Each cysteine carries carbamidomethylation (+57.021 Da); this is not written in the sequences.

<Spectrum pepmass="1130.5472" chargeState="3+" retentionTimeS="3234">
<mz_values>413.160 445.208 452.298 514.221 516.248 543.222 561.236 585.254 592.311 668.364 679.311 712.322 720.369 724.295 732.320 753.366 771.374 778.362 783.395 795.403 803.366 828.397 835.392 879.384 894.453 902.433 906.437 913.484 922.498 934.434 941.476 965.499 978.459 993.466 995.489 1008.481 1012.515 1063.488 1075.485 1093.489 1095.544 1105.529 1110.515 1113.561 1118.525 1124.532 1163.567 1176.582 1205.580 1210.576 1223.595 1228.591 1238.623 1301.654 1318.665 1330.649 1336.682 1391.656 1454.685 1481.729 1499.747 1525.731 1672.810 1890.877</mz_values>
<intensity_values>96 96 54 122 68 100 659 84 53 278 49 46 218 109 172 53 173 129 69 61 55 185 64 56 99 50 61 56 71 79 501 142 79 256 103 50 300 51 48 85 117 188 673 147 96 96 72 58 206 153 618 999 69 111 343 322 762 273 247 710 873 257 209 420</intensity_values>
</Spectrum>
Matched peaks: 879.384: y8 | 1063.488: y10 +LA | 1330.649: y13 +PLG | 1890.877: y19 | 795.403: b9 | 995.489: b11 +AE | 1110.515: b12 +D | 1223.595: b13 +L | 1336.682: b14 +L | 1499.747: b15 +Y | 592.311: b7-NH3 | 778.362: b9-NH3 | 978.459: b11-NH3 | 1093.489: b12-NH3 | 1205.580: b13-H2O | 1318.665: b14-H2O | 1481.729: b15-H2O | 1124.532: p-H2O+++ | 445.208: internal-PEAF | 516.248: internal-PEAFA | 561.236: internal-PGGSFD
Interpretation: VAGNGPLGEAEDLLYPGGSFDPLGLATDPEAFAE
Confidence in the match: 90%
Modifications: none; Backbone bonds with an ion: 9 of 33; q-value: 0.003; Order not fixed by the main ion series: V1-E9, A10-E11, P16-D21, P22-G24, L25-A26, T27-E34

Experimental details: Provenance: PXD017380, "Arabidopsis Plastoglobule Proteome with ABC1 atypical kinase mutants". Sample: Arabidopsis thaliana. Conditions of this sample: strain: Col-0; time: 2.5 weeks growth; medium: soil, 16 hour photoperiod. The protease used was trypsin. The mass spectrometer was Q Exactive.